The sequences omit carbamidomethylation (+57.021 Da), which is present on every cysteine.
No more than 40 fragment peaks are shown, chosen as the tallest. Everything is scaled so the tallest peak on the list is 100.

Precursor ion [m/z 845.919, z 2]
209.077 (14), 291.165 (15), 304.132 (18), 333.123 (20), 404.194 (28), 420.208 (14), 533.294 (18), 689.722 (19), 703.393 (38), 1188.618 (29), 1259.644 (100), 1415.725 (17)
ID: GAM[Oxidation]GVADELQGLLEGSK (confidence 99%)
Modifications: oxidation on M3
Formula: C70H119N19O27S
Calculated mass: 1689.8244 Da
Intensity explained: 82%
Backbone bonds with an ion: 8 of 16
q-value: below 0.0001
Source protein: Aminoacyl-transfer RNA synthetases class-II family profile domain-containing protein (CHLRE_02g142352v5, A0A2K3E417)
Peaks accounted for: {"y(12)": 1259.64, "y(7)": 703.39, "y(11)": 1188.62, "b(4)": 333.12, "y(5)": 533.29, "internal M[Oxidation]GV": 304.13, "y(14)": 1415.73, "y(3)": 291.17, "y(4)": 420.21}

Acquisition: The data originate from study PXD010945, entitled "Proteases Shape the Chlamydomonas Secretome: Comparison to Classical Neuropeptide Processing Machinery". The analysed material came from Chlamydomonas reinhardtii. Experimental condition: material: soluble secretome of mating gametes; extract: SDS-PAGE gel slice, tryptic digest. The protein sample was treated with trypsin for digestion. Data were collected on Orbitrap Fusion.